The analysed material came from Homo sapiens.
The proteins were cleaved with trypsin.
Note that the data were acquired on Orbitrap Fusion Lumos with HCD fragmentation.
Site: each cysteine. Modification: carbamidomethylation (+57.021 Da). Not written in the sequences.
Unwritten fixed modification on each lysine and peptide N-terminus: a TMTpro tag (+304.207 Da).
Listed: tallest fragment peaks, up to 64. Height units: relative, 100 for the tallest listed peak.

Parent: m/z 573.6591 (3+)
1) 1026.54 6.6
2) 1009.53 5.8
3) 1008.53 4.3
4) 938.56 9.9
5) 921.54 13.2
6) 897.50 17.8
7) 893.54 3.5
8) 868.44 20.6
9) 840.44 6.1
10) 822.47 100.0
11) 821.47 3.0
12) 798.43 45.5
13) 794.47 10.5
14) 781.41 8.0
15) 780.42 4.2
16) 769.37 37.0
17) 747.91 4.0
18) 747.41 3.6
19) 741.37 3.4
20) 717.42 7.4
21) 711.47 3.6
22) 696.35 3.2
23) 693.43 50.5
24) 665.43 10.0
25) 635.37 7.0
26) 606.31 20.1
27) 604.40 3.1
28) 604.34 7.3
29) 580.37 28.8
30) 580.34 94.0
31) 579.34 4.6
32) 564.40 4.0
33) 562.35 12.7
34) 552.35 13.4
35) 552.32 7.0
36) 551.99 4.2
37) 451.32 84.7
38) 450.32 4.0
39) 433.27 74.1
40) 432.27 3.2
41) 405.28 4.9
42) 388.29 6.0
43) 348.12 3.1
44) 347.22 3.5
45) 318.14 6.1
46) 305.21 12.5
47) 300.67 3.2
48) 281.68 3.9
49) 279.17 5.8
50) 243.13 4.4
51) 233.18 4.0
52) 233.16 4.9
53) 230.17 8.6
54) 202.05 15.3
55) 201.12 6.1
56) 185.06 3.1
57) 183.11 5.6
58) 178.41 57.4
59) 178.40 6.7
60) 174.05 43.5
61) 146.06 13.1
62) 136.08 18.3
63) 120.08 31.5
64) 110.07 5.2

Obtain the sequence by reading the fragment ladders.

Precursor (3+) at m/z 573.6591: neutral mass 1717.955 Da.

From a start of water plus a proton (19.018), the y ions read from the C-terminal end:
y1 451.32: +432.30 = K(+304.21)
y2 580.37: +129.05 = E
y ion 798.43: +218.06 = a gap, perhaps A + M(+15.99), or M + S
y ion 897.50: +99.07 = V
y ion 1026.54: +129.04 = E
Step from the final y ion to the whole peptide (MH+): 692.42 = an unresolved gap

The b ladder begins at 1.007 (a proton) and is read from the N-terminus:
b1 433.27: +432.26 = Q with the terminal +304.21
b2 580.34: +147.07 = F
b3 693.43: +113.09 = L/I
b4 822.47: +129.04 = E
b5 921.54: +99.07 = V
How far from the last b ion to MH+ minus water? 779.41 = an unresolved gap

Result: QFLEV<218.06>EK, incomplete where a mass is shown. L = Leu or Ile.

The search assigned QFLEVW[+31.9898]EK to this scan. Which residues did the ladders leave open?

218.06 = W[+31.9898] (calculated 218.069)
Peptide mass: 1717.954 Da (calculated).

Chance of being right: 90%
What each peak is: 120.08 -> imm F; 243.13 -> int LE; 281.68 -> y_2-H2O++; 305.21 -> intact tag; 318.14 -> int VW[+31.9898]; 348.12 -> int W[+31.9898]E; 405.28 -> a_1+; 433.27 -> b_1+; 451.32 -> y_1+; 552.35 -> a_2+; 562.35 -> y_2-H2O+; 580.34 -> b_2+; 580.37 -> y_2+; 665.43 -> a_3+; 693.43 -> b_3+; 780.42 -> y_3-H2O+; 781.41 -> y_3-NH3+; 794.47 -> a_4+; 798.43 -> y_3+; 822.47 -> b_4+; 893.54 -> a_5+; 897.50 -> y_4+; 921.54 -> b_5+; 1008.53 -> y_5-H2O+; 1026.54 -> y_5+